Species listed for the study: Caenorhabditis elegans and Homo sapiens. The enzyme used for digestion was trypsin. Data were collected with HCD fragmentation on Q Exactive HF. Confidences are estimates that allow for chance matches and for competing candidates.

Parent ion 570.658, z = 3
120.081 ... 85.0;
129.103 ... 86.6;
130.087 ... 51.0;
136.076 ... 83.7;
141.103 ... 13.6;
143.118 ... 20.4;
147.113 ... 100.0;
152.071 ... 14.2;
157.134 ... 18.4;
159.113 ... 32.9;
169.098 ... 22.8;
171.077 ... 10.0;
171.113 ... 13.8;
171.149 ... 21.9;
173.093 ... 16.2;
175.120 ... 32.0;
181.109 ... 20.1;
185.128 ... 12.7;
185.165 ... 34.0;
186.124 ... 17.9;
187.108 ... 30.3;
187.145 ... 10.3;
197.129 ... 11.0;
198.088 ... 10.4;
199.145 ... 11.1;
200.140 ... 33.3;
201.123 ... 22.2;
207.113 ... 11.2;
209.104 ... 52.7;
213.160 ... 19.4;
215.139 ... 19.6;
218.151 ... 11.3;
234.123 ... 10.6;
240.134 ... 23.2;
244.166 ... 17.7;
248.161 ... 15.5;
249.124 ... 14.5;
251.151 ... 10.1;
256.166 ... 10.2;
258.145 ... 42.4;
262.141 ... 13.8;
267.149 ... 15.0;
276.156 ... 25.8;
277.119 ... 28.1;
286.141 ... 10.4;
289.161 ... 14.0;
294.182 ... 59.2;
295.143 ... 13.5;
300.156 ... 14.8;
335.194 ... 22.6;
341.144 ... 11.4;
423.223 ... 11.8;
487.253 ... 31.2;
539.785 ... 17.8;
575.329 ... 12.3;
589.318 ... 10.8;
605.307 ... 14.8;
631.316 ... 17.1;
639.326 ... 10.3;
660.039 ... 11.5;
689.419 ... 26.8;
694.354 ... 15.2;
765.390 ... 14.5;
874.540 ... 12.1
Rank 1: HAIDVSAAAK[+57.0215]GVVVSTK, 90%
PTMs: carbamidomethylation on K10 | Chemical formula: C74H128N22O24 | Share of listed intensity explained: 36% | Cleavages seen: 10 of 16 | Measured neutral mass: 1708.952 Da | Order not shown by the fragments: H1-A2, I3-A7
What each peak is: y1+ 147.113; y1-H2O+ 129.103; b2+ 209.104; y1-NH3+ 130.087; int. VSA 258.145; y7+ 689.419; int. VSA-H2O 240.134; y3+ 335.194; a2+ 181.109; b11++ 539.785; y2+ 248.161; b7+ 694.354; b6-H2O+ 605.307; int. AID 300.156; b8+ 765.390; y8+ 874.540; b12++ 589.318; int. GVV 256.166